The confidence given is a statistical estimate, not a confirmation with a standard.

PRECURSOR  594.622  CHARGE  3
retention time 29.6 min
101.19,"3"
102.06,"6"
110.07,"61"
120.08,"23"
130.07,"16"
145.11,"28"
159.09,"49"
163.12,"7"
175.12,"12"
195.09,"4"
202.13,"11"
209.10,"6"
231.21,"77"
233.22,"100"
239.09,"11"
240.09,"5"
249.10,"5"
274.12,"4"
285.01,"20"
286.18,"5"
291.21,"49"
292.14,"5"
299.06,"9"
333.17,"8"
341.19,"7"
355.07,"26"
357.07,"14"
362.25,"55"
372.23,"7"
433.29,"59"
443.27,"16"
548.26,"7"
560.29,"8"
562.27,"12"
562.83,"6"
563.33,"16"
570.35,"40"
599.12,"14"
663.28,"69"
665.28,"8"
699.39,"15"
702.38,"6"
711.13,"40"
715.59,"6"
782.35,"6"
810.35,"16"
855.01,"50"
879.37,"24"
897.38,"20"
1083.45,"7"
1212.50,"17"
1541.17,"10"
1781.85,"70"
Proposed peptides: {"(itraq4)-GMSQDFSWEHAAK(itraq4)": "very high"}
Modified residues: an iTRAQ 4-plex tag on the N-terminus and an iTRAQ 4-plex tag on K13
Elemental formula: C73[13C]6H116N20[15N]2O23S
Intensity explained: 57%
Cleavages seen: 11 of 12
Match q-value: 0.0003
Observed mass: 1780.844 Da
Stretches of unproven order: S3-Q4
Peak identities: p (1781.85), b5 (663.28), imm H (110.07), y3 (433.29), y2 (362.25), y1 (291.21), imm W (159.09), y4 (570.35), cleaved tag (145.11), b7-H2O (879.37), imm F (120.08), b7 (897.38), b9 (1212.50), b6 (810.35), y5 (699.39), b1 (202.13), y8++ (560.29), b2 (333.17), y5-H2O++ (341.19), b8 (1083.45), b4 (548.26), y12-NH3++ (782.35), imm E (102.06), internal HA (209.10), internal SW (274.12)

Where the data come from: The study covers Triticum aestivum and Triticum turgidum subsp. durum. The sample: material: wholemeal flour (grain); extract: total extractable protein (50% 1-propanol, Tris-HCl, DTT), tryptic peptides; itraq mix: control cultivar (114, 116) and ATI-silenced line (115, 117). Digestion was done with trypsin. Acquisition was done on Q Exactive HF.